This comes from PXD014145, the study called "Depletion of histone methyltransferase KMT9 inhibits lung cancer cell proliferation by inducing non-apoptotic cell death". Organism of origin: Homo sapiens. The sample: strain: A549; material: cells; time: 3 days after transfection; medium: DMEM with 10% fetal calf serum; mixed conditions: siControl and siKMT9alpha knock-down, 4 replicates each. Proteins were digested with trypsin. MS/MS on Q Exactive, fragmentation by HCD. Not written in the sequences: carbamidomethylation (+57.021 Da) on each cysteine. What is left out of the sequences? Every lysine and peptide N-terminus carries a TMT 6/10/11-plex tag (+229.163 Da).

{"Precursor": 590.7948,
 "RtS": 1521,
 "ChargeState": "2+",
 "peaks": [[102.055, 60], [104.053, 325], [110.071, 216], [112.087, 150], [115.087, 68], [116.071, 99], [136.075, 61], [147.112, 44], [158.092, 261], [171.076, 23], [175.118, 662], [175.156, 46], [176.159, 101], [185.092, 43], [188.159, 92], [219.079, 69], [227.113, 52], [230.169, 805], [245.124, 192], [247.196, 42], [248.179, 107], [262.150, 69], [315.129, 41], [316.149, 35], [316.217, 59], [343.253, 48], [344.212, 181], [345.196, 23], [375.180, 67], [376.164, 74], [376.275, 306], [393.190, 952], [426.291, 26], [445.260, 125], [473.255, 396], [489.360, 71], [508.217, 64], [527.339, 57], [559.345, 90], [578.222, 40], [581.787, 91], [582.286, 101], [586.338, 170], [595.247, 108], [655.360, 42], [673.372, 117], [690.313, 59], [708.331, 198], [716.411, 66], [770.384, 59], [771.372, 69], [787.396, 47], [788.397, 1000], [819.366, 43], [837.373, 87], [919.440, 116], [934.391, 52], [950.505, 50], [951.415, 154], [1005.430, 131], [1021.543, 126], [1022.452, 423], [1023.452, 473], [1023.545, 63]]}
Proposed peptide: NELSDMSR [99%]
PTMs: only the fixed ones | Formula: C44[13C]4H82N13[15N]O18S | Theoretical neutral mass: 1179.5757 Da | Error: -0.5 ppm | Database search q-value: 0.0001 | From protein: Huntingtin-interacting protein 1 (HIP1, O00291) | Protein positions: 119-126 | Order not fixed by the main ion series: none
Peak annotations:
imm. E 102.055
imm. M 104.053
imm. R-NH3 112.087
y1-NH3 158.092
y1 175.118
internal MS 219.079
tag ion 230.169
y2-NH3 245.124
y2 262.150
internal LSD 316.149
a1 316.217
b1 344.212
y3-H2O 375.180
y3-NH3 376.164
y3 393.190
a2 445.260
b2 473.255
y4 508.217
y5-NH3 578.222
precursor-H2O++ 581.787
precursor-NH3++ 582.286
b3 586.338
y5 595.247
b4-H2O 655.360
b4 673.372
y6 708.331
b5-H2O 770.384
b5-NH3 771.372
b5 788.397
y7-H2O 819.366
y7 837.373
b6 919.440